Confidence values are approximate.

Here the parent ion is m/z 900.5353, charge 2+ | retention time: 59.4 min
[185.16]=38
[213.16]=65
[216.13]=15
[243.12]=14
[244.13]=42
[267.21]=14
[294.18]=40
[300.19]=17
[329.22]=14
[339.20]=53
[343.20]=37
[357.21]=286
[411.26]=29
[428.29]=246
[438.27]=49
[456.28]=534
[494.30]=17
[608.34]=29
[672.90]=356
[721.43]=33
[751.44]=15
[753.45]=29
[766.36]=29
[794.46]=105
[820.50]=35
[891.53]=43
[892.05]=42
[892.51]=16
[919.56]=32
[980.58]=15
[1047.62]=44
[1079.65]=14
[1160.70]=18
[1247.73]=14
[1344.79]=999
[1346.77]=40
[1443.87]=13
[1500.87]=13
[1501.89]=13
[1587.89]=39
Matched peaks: {"294.18": "y2 +FK", "494.30": "y4 +SI", "608.34": "y5 +N", "721.43": "y6 +L", "820.50": "y7 +V", "919.56": "y8 +V", "1047.62": "y9 +Q", "1160.70": "y10 +L", "1247.73": "y11 +S", "1344.79": "y12 +P", "672.90": "y12++", "1443.87": "y13 +V", "1500.87": "y14 +G", "1587.89": "y15 +S", "794.46": "y15++", "213.16": "b2 +LV", "300.19": "b3 +S", "357.21": "b4 +G", "456.28": "b5 +V", "753.45": "b8 +PSL", "980.58": "b10 +QV", "1079.65": "b11 +V", "339.20": "b4-H2O", "438.27": "b5-H2O", "185.16": "a2", "329.22": "a4", "428.29": "a5", "891.53": "parent-H2O++", "244.13": "internal VSG", "343.20": "internal VSGV"}
Top hit: LVSGVPSLQVVLNSIFK - confident, 99%
Molecular formula: C84H142N20O23
Calculated mass: 1799.0557 Da
Precursor error: +0.2 ppm
Neutral mass: 1799.056 Da

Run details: Recorded for this sample: run type: standard. The fragments were produced by HCD. Sample: chemically synthesised peptides.